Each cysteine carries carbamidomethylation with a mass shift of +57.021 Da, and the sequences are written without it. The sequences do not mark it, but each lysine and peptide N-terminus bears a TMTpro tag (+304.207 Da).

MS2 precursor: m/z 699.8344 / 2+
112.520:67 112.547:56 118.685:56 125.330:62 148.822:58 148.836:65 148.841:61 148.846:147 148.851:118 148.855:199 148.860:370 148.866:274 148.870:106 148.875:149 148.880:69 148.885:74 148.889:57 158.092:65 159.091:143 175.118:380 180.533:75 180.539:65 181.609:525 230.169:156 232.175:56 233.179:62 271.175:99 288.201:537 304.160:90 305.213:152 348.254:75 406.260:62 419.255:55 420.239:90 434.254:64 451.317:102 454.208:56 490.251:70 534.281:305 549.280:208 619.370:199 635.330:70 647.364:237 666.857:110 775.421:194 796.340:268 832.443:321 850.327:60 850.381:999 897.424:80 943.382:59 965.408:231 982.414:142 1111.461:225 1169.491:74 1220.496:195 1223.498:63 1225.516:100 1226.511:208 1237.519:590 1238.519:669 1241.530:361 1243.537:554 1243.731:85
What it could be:
1) EDSCWELR (0.99)
Molecular formula: C53[13C]7H92N14[15N]2O20S | Error: -2.0 ppm | Bond coverage: 6 of 7 | Source protein: E3 ubiquitin-protein ligase UBR4 (UBR4, Q5T4S7) | Species: Homo sapiens
Peak assignments: 175.118 is y1, 288.201 is y2, 850.381 is y6, 965.408 is y7, 434.254 is b1, 549.280 is b2, 796.340 is b4, 982.414 is b5, 1111.461 is b6, 158.092 is y1-NH3, 271.175 is y2-NH3, 406.260 is a1, 159.091 is Imm-W, 305.213 is intact tag

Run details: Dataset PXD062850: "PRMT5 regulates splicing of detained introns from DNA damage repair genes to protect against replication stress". Sample source (organism): Homo sapiens. The study asks why Merkel cell carcinoma cells are sensitive to PRMT5 inhibition. Cells were treated with a PRMT5 inhibitor for 4, 8 or 12 days and profiled by multiplexed TMT proteomics, alongside CRISPR screening and transcriptome analysis of detained intron splicing. Sample details: material: Merkel cell carcinoma cells. Proteolytic enzyme: trypsin. Data were collected with HCD fragmentation on Orbitrap Eclipse.